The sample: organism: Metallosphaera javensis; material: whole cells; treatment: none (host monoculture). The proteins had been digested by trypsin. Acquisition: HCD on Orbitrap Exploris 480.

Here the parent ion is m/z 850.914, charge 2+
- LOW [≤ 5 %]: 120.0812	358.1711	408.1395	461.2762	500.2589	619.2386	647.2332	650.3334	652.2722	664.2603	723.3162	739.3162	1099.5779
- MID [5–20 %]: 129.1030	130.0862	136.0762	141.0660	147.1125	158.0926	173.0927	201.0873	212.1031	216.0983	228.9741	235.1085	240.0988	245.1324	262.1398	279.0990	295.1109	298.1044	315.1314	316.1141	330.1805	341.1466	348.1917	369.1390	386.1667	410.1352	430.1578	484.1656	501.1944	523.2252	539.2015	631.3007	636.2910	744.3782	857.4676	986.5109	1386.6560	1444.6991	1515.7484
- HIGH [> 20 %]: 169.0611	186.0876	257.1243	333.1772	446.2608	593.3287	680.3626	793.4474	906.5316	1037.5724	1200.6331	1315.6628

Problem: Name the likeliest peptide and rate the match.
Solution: ANAEDYMLLSFLADK, 99%

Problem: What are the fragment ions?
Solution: y(1) at 147.11; y(2) at 262.14; y(3) at 333.18; y(4) at 446.26; y(5) at 593.33; y(6) at 680.36; y(7) at 793.45; y(8) at 906.53; y(9) at 1037.57; y(10) at 1200.63; y(11) at 1315.66; y(12) at 1444.70; y(13) at 1515.75; b(2) at 186.09; b(3) at 257.12; b(4) at 386.17; b(5) at 501.19; b(6) at 664.26; y(1)-H2O at 129.10; y(1)-NH3 at 130.09; b(2)-NH3 at 169.06; b(3)-NH3 at 240.10; b(4)-NH3 at 369.14; b(5)-NH3 at 484.17; b(6)-NH3 at 647.23; a(2) at 158.09; a(4) at 358.17; int AE-CO at 173.09; int AE at 201.09; int SF at 235.11; int ML at 245.13; int DY at 279.10; int YM at 295.11; int AED-H2O at 298.10; int NAE at 315.13; int AED at 316.11; int LSF-H2O at 330.18; int LSF at 348.19; int EDY at 408.14; int DYM at 410.14; int NAED at 430.16; int LLSF at 461.28; int DYML at 523.23; imm. F at 120.08; imm. Y at 136.08

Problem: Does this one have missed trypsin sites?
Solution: No missed sites.

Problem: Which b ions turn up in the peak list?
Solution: b2, b3, b4, b5 and b6.

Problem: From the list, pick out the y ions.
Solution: y1, y2, y3, y4, y5, y6, y7, y8, y9, y10, y11, y12 and y13.